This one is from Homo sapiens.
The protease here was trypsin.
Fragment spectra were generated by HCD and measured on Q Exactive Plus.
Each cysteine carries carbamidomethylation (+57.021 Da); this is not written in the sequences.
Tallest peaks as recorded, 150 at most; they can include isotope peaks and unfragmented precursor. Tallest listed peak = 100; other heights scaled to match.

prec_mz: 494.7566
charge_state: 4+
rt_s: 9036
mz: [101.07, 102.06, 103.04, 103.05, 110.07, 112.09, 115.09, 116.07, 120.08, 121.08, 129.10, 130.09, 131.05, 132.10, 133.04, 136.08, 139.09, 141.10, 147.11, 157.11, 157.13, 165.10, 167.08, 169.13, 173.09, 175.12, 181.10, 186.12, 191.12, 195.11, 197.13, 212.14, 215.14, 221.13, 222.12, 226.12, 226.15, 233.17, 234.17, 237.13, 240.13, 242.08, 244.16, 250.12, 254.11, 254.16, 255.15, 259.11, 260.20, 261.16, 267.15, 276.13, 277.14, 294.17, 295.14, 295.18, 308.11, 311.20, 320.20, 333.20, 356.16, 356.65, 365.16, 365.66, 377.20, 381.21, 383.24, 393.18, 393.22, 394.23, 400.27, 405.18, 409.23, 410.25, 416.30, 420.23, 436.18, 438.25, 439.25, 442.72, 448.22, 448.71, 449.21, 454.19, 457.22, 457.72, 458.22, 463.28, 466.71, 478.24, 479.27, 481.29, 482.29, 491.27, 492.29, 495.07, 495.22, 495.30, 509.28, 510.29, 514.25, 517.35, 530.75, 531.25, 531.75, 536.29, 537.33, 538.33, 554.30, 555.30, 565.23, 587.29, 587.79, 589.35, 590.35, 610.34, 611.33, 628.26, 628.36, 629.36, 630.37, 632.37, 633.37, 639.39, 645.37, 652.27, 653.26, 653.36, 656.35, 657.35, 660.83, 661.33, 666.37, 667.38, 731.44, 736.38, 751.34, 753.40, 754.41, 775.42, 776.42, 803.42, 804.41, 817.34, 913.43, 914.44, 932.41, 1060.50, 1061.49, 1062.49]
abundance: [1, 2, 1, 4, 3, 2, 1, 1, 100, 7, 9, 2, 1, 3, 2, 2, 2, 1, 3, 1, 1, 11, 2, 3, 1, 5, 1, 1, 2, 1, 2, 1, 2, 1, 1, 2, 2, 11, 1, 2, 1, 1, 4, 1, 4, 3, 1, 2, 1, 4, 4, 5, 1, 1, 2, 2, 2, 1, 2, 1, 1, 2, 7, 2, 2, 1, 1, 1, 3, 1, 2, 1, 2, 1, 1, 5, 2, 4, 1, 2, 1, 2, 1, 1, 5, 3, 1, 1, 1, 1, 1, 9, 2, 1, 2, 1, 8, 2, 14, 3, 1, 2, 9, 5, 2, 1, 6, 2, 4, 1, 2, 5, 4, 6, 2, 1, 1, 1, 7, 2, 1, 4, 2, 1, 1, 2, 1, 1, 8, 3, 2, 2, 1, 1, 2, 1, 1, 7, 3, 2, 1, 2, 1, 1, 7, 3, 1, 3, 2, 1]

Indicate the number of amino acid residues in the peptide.
The peptide is 16 residues long.

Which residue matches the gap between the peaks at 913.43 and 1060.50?
Observed 147.07, residue mass 147.07, matched to phenylalanine (F).

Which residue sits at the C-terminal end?
The residue is lysine (K).

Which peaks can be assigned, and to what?
147.11 (y1) | 244.16 (y2) | 400.27 (y3) | 537.33 (y4) | 666.37 (y5) | 753.40 (y6) | 377.20 (y6^2) | 913.43 (y7) | 457.22 (y7^2) | 1060.50 (y8) | 530.75 (y8^2) | 587.29 (y9^2) | 660.83 (y10^2) | 254.16 (b2) | 438.25 (b4) | 509.28 (b5) | 255.15 (b5^2) | 656.35 (b6) | 803.42 (b7) | 129.10 (y1-H2O) | 130.09 (y1-NH3) | 226.15 (y2-H2O) | 383.24 (y3-NH3) | 736.38 (y6-NH3) | 448.22 (y7-H2O^2) | 448.71 (y7-NH3^2) | 237.13 (b2-NH3) | 420.23 (b4-H2O) | 491.27 (b5-H2O) | 410.25 (a4) | 481.29 (a5) | 628.36 (a6) | 775.42 (a7) | 195.11 (internal-PP) | 233.17 (internal-FL-CO) | 261.16 (internal-FL) | 267.15 (internal-FF-CO) | 294.17 (internal-HR) | 295.14 (internal-FF) | 308.11 (internal-FC) | 102.06 (imm(E)) | 110.07 (imm(H)) | 112.09 (imm(R-NH3)) | 120.08 (imm(F)) | 133.04 (imm(C(cam))) | 121.08 (imm(F) isotope) | 234.17 (internal-FL-CO isotope) | 449.21 (y7-NH3^2 isotope) | 457.72 (y7^2 isotope) | 458.22 (y7^2 2nd isotope) | 482.29 (a5 isotope) | 510.29 (b5 isotope) | 531.25 (y8^2 isotope) | 531.75 (y8^2 2nd isotope) | 538.33 (y4 isotope) | 587.79 (y9^2 isotope) | 629.36 (a6 isotope) | 657.35 (b6 isotope) | 661.33 (y10^2 isotope) | 754.41 (y6 isotope) | 776.42 (a7 isotope) | 804.41 (b7 isotope) | 914.44 (y7 isotope)

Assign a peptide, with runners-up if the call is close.
RPPSAFFLFCSEHRPK, probability 99%

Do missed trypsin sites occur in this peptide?
No.

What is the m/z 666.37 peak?
What appears at m/z 666.37 is y5, namely the last 5 residues (EHRPK), charge 1+.

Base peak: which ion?
You are looking at imm(F) at m/z 120.08, which corresponds to the immonium ion of phenylalanine.

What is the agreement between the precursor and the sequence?
m/z (calc) = 494.7544; error = +4.4 ppm.